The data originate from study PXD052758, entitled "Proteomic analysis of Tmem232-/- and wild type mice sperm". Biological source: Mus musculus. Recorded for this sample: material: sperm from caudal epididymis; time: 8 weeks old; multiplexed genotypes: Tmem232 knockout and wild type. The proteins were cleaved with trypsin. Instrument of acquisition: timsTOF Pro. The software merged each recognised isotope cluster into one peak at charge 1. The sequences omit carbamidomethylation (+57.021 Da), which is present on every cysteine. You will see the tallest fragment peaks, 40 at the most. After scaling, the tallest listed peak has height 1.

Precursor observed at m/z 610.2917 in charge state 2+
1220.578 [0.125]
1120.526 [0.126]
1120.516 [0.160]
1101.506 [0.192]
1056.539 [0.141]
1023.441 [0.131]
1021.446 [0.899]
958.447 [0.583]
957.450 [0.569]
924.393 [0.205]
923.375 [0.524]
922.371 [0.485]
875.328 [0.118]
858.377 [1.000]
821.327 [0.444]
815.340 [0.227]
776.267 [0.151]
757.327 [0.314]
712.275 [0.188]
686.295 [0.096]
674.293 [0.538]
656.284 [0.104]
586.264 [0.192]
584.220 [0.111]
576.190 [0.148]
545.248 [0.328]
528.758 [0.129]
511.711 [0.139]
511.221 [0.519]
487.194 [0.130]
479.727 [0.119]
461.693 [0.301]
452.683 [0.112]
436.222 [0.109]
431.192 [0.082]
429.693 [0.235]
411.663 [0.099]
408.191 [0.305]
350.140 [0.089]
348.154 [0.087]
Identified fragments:
| m/z | ion |
|---|---|
| 408.191 | y(3) |
| 545.248 | y(4) |
| 674.293 | y(5) |
| 821.327 | y(6) |
| 922.371 | y(7) |
| 461.693 | y(7) 2+ |
| 1021.446 | y(8) |
| 511.221 | y(8) 2+ |
| 1120.516 | y(9) |
| 656.284 | y(5)-H2O |
| 757.327 | y(6)-CH4SO |
| 858.377 | y(7)-CH4SO |
| 429.693 | y(7)-CH4SO 2+ |
| 452.683 | y(7)-H2O 2+ |
| 957.450 | y(8)-CH4SO |
| 923.375 | y(7) iso1 |
| 958.447 | y(8)-CH4SO iso1 |
Ranked matches: {"VVVTM(+15.99)EHCTK": "almost certain"}
Mods: oxidation on M5 | Precursor mass error: -4.0 ppm | Explained intensity: 70% | Cleavages seen: 7 of 9 | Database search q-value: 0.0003 | Observed mass: 1218.569 Da